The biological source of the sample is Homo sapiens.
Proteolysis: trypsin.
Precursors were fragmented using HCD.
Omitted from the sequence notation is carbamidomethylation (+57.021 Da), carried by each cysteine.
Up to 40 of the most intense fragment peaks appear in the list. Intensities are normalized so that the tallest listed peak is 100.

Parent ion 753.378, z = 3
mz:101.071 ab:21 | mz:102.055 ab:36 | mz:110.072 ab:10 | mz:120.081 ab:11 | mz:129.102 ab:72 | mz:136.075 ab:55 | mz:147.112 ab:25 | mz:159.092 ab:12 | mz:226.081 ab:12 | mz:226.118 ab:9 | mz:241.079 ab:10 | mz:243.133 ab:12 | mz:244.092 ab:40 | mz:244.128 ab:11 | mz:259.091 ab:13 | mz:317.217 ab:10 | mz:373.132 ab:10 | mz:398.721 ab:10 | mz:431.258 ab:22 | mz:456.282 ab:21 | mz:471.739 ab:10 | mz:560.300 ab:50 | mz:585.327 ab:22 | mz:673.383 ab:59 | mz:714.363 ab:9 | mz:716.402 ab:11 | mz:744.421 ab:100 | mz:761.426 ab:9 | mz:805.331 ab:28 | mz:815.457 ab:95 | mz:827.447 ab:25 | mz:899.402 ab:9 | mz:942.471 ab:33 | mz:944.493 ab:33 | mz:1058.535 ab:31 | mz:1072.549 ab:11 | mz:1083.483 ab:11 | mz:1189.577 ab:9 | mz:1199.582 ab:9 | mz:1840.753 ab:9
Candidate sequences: {"VDKIEELDQENEAALENGIK isolated at M+1": "very likely"}
Chemical formula: C95H157N25O38
Backbone bonds with an ion: 14 of 19
Protein: Matrin-3 (MATR3, P43243)
Residues: 717-736
Precursor neutral mass: 2257.112 Da (M+1 peak)
Peak labels: {"imm Q": 101.071, "imm E": 102.055, "y1-H2O": 129.102, "y1": 147.112, "internal EE-H2O": 241.079, "internal IE": 243.133, "internal DQ": 244.092, "internal DK": 244.128, "internal EE": 259.091, "y3": 317.217, "internal DQE": 373.132, "y4": 431.258, "b4": 456.282, "b8++": 471.739, "y5": 560.300, "b5": 585.327, "y6": 673.383, "b6": 714.363, "y7": 744.421, "y8": 815.457, "b7": 827.447, "b8": 942.471, "y9": 944.493, "y10": 1058.535, "b10": 1199.582}